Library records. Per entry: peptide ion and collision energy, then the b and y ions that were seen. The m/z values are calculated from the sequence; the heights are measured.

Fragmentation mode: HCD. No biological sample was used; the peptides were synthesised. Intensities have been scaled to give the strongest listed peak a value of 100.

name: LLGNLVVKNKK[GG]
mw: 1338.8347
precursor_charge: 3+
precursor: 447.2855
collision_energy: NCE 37
mz_array: [227.175, 261.156, 365.732, 389.251, 398.240, 415.266, 471.808, 503.294, 528.830, 557.341, 613.883, 631.389, 730.457, 829.525, 942.609]
intensity_array: [11, 38, 10, 59, 20, 10, 7, 69, 9, 22, 10, 78, 100, 48, 11]
label: ["b2", "y1", "y5^2", "y2", "b4", "y6^2", "y7^2", "y3", "y8^2", "y9^2", "y10^2", "y4", "y5", "y6", "y7"]

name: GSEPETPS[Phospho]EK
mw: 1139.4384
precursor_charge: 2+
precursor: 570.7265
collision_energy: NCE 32
mz_array: [145.061, 147.113, 274.103, 276.155, 434.178, 443.154, 540.207, 601.246, 641.254, 867.350]
intensity_array: [21, 8, 6, 5, 38, 3, 25, 5, 19, 100]
label: ["b2", "y1", "b3", "y2", "y7^2", "y3", "y4", "b6", "y5", "y7"]

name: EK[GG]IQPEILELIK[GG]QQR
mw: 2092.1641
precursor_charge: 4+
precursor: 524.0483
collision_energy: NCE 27
mz_array: [175.119, 303.178, 307.169, 337.191, 355.695, 372.188, 381.228, 393.733, 418.922, 420.217, 431.236, 450.275, 476.759, 485.272, 494.288, 514.796, 533.301, 571.338, 597.822, 613.330, 627.880, 673.374, 692.401, 740.928, 786.458, 839.426, 899.542, 952.510, 1028.585, 1141.669, 1254.753]
intensity_array: [12, 15, 8, 18, 8, 17, 4, 16, 3, 10, 41, 25, 5, 24, 51, 23, 2, 60, 4, 40, 54, 77, 9, 100, 38, 22, 30, 7, 25, 9, 4]
label: ["y1", "y2", "b4^2", "y4^2", "b5^2", "b2", "y8^3", "y5^2", "y9^3", "b6^2", "y3", "y6^2", "b7^2", "b3", "y11^3", "y7^2", "b8^2", "y8^2", "b9^2", "b4", "y9^2", "y4", "y10^2", "y11^2", "y5", "b6", "y6", "b7", "y7", "y8", "y9"]

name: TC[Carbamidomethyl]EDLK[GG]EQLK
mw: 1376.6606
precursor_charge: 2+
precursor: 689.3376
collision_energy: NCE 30
mz_array: [147.113, 260.197, 262.086, 388.255, 391.128, 506.155, 517.298, 638.814, 759.436, 872.520, 987.547, 1116.589, 1118.478]
intensity_array: [21, 18, 67, 9, 10, 20, 30, 31, 42, 22, 55, 100, 6]
label: ["y1", "y2", "b2", "y3", "b3", "b4", "y4", "y9^2", "y5", "y6", "y7", "y8", "b8"]

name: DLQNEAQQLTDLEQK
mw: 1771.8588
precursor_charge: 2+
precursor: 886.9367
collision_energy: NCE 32
mz_array: [147.113, 229.118, 275.171, 357.177, 404.214, 471.220, 517.298, 600.262, 632.325, 671.299, 733.373, 799.358, 846.457, 927.417, 974.515, 1040.501, 1102.574, 1141.548, 1173.611, 1302.654, 1416.697]
intensity_array: [44, 52, 44, 36, 28, 16, 56, 40, 56, 8, 96, 12, 100, 8, 48, 8, 40, 8, 88, 36, 48]
label: ["y1", "b2", "y2", "b3", "y3", "b4", "y4", "b5", "y5", "b6", "y6", "b7", "y7", "b8", "y8", "b9", "y9", "b10", "y10", "y11", "y12"]

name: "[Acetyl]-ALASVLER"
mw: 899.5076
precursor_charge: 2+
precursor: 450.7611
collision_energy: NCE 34
mz_array: [175.119, 227.139, 298.176, 304.162, 417.246, 516.314, 603.346, 674.383, 787.467]
intensity_array: [23, 55, 12, 8, 29, 19, 100, 85, 6]
label: ["y1", "b2", "b3", "y2", "y3", "y4", "y5", "y6", "y7"]

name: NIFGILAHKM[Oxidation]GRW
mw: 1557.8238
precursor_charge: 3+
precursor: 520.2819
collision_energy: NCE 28
mz_array: [205.097, 228.134, 375.203, 415.708, 451.227, 507.769, 564.311, 565.255, 592.821, 666.356, 693.350, 722.898, 830.409, 901.446]
intensity_array: [2, 13, 2, 1, 2, 5, 4, 1, 25, 100, 2, 1, 2, 2]
label: ["y1", "b2", "b3", "y6^2", "y7^2", "y8^2", "y9^2", "y4", "y10^2", "y11^2", "y5", "y12^2", "y6", "y7"]

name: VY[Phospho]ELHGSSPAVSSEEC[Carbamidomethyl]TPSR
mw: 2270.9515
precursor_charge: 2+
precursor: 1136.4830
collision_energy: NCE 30
mz_array: [343.105, 359.204, 472.148, 585.232, 722.291, 749.325, 779.312, 844.371, 866.344, 900.913, 953.376, 965.434, 1052.431, 1220.535, 1319.590, 1406.622, 1493.654, 1550.675]
intensity_array: [10, 14, 42, 18, 68, 15, 27, 100, 11, 13, 11, 17, 63, 22, 85, 30, 10, 84]
label: ["b2", "y3", "b3", "b4", "b5", "y6", "b6", "y16^2", "b7", "y17^2", "b8", "y18^2", "y9", "b11", "y12", "y13", "y14", "y15"]